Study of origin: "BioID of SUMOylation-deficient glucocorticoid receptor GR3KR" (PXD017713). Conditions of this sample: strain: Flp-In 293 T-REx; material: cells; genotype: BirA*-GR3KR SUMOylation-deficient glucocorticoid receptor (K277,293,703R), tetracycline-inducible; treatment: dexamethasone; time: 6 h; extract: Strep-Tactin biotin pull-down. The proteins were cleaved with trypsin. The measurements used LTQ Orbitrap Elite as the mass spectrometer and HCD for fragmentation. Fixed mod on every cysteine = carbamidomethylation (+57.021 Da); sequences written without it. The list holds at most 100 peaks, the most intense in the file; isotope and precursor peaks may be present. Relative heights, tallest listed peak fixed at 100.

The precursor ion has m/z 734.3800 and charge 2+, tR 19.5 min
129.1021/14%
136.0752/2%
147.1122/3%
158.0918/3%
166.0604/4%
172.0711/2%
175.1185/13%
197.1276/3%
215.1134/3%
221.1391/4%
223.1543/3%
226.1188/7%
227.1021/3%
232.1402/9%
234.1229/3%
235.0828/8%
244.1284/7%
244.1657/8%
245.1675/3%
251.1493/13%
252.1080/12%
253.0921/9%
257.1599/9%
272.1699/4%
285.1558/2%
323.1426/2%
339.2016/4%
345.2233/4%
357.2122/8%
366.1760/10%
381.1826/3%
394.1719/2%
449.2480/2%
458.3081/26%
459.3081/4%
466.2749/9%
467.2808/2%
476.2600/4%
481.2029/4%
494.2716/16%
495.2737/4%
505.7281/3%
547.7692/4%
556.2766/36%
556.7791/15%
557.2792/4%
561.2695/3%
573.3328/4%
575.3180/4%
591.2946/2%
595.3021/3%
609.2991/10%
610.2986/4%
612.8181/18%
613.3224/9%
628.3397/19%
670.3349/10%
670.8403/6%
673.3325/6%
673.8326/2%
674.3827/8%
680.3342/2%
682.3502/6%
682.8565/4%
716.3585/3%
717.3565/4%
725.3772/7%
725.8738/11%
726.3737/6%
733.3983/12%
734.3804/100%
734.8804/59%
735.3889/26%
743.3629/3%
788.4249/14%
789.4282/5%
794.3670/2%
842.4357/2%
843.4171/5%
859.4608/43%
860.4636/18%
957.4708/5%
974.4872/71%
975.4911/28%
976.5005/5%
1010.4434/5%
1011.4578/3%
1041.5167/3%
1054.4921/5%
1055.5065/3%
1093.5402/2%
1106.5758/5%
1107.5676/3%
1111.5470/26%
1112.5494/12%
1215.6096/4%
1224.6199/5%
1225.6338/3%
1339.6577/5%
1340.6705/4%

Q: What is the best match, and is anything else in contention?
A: KDLHDANTDLIGR
Confidence in the match: confident, 99%
Close rivals: none close

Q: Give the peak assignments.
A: y1-NH3 (158.0918) | y1 (175.1185) | y2-NH3 (215.1134) | internal LH-CO (223.1543) | b2-H2O (226.1188) | b2-NH3 (227.1021) | y2 (232.1402) | b2 (244.1284) | internal LH (251.1493) | internal HD (253.0921) | b3-H2O (339.2016) | y3 (345.2233) | b3 (357.2122) | internal DLH (366.1760) | y4 (458.3081) | y4 iso1 (459.3081) | a4 (466.2749) | a4 iso1 (467.2808) | b4-H2O (476.2600) | internal DLHD (481.2029) | b4 (494.2716) | b4 iso1 (495.2737) | b9++ (505.7281) | y10-NH3++ (547.7692) | y10++ (556.2766) | y10++ iso1 (556.7791) | y10++ iso2 (557.2792) | y5 (573.3328) | b5 (609.2991) | b5 iso1 (610.2986) | y11++ (612.8181) | y11++ iso1 (613.3224) | y12++ (670.3349) | y12++ iso1 (670.8403) | y6 (674.3827) | b6 (680.3342) | precursor-H2O++ (725.3772) | precursor-NH3++ (725.8738) | precursor-NH3++ iso1 (726.3737) | precursor++ (734.3804) | precursor++ iso1 (734.8804) | precursor++ iso2 (735.3889) | y7 (788.4249) | y7 iso1 (789.4282) | y8-NH3 (842.4357) | y8 (859.4608) | y8 iso1 (860.4636) | y9-NH3 (957.4708) | y9 (974.4872) | y9 iso1 (975.4911) | y9 iso2 (976.5005) | b9 (1010.4434) | y10-H2O (1093.5402) | y10 (1111.5470) | y10 iso1 (1112.5494) | y11 (1224.6199) | y11 iso1 (1225.6338) | y12 (1339.6577) | y12 iso1 (1340.6705)